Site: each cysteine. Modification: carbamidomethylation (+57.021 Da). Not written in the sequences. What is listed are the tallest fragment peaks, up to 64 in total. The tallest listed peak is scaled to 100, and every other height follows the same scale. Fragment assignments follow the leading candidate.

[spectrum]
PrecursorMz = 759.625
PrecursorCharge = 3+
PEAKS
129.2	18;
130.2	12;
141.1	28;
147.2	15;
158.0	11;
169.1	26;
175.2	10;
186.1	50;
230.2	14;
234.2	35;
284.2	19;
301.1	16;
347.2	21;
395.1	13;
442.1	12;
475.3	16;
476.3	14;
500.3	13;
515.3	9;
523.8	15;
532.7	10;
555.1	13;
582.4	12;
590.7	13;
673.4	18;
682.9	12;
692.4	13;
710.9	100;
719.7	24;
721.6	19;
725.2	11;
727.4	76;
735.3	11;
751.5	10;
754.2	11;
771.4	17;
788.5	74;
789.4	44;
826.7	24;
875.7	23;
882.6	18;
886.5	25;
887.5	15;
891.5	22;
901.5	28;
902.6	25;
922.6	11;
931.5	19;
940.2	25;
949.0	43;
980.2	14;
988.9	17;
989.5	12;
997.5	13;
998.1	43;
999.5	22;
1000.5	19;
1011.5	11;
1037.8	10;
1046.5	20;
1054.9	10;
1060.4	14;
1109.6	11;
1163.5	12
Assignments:
  147.2 y1
  234.2 y2
  347.2 y3
  476.3 y4
  771.4 y6
  886.5 y7
  999.5 y8
  500.3 y8++
  988.9 y16++
  1046.5 y17++
  186.1 b2
  301.1 b3
  532.7 b9++
  673.4 y6-H3PO4
  997.5 y17-H3PO4++
  169.1 b2-NH3
  523.8 b9-H2O++
  158.0 a2
  788.5 b14-H3PO4++ or y7-H3PO4
  901.5 y8-H3PO4 or b15++
  727.4 parent-H3PO4+++
  887.5 y7 M+1
Possible peptides:
#1 ANDES(+79.97)NEHSDVIDS(+79.97)QELSK (50%)
#2 ANDESNEHS(+79.97)DVIDS(+79.97)QELSK (45%)
From protein: Osteopontin (SPP1, P10451) | Location: 250-268 | Taxon: Homo sapiens

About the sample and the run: The sample analysed here came from Homo sapiens. Conditions of this sample: material: fresh frozen brain tissue; clinical group: glioblastoma multiforme. The peptides were measured on Orbitrap Fusion Lumos. The fragment scans are low resolution (about ±0.5 m/z).